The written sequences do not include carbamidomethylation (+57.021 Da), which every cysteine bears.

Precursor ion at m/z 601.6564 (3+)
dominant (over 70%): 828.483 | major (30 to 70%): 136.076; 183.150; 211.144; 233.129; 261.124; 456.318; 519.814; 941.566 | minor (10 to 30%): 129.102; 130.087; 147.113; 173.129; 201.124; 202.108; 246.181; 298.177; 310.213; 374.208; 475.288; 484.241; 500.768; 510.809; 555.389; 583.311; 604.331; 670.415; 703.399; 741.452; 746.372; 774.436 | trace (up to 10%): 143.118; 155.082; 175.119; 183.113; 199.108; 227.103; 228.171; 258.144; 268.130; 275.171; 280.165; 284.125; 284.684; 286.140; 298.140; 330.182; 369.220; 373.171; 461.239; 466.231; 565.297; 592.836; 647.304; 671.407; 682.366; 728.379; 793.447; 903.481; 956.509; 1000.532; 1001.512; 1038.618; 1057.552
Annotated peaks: 129.10 = y_1-H2O; 130.09 = y_1-NH3; 147.11 = y_1; 173.13 = a_2; 183.11 = b_2-H2O; 201.12 = b_2; 258.14 = y_2-NH3; 275.17 = y_2; 330.18 = b_3-H2O; 475.29 = y_4; 500.77 = y_9²⁺; 604.33 = y_5; 703.40 = y_6; 774.44 = y_7; 903.48 = y_8; 1000.53 = y_9; 1057.55 = y_10
Rank 1: VTFPSTLGPEAVESLQK
How sure: very strong, 99%
Mods: none
Elemental formula: C81H131N19O27
Theoretical neutral mass: 1801.9462 Da
Bonds covered: 10 of 16
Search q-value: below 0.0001
Protein: Heat shock protein 40 (Hsp, D7FQK4)
Protein positions: 355-371
Order not fixed by the main ion series: V1-T2, F3-L7, S14-L15

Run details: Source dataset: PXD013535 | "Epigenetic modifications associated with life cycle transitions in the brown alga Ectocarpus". The sample was obtained from Ectocarpus siliculosus. Digestion was done with trypsin. Measured on Q Exactive HF-X (HCD).